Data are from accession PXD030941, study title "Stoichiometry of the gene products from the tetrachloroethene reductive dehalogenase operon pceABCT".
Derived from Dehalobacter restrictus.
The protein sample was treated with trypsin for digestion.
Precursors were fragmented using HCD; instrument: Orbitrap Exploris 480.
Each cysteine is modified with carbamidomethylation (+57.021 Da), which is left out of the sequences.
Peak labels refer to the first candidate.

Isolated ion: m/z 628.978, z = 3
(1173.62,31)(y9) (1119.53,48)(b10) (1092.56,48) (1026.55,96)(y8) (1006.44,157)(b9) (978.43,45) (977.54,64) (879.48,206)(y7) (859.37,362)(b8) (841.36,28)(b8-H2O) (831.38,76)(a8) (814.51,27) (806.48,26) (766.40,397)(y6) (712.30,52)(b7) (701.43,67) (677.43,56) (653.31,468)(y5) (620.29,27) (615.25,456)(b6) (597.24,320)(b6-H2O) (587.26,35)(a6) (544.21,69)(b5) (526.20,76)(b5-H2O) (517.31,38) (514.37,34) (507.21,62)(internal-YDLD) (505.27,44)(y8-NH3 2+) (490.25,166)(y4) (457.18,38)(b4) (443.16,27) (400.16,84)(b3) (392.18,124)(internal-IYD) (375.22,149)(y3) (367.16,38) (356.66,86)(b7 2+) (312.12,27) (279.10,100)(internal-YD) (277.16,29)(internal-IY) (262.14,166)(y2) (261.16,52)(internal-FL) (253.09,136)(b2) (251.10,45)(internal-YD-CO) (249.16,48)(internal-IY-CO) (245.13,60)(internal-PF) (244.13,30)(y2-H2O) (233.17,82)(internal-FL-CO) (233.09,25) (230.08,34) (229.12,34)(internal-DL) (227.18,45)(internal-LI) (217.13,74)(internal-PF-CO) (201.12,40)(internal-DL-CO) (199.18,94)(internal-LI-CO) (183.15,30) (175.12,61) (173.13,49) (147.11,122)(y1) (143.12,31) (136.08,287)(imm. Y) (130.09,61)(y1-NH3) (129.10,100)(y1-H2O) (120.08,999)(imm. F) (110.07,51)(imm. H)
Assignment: DHFGSAPFFLIYDLDK
Conf.: 99%
Monoisotopic mass: 1883.9094 Da
Share of listed intensity explained: 89%
Backbone bonds with an ion: 14 of 15
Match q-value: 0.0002
Protein: Diguanylate cyclase (GQ588_12120, A0A857DJ63)
Organism: Dehalobacter restrictus
Precursor neutral mass: 1883.912 Da
Specificity: one end was not made by the enzyme
Residues whose order the peaks leave open: D1-H2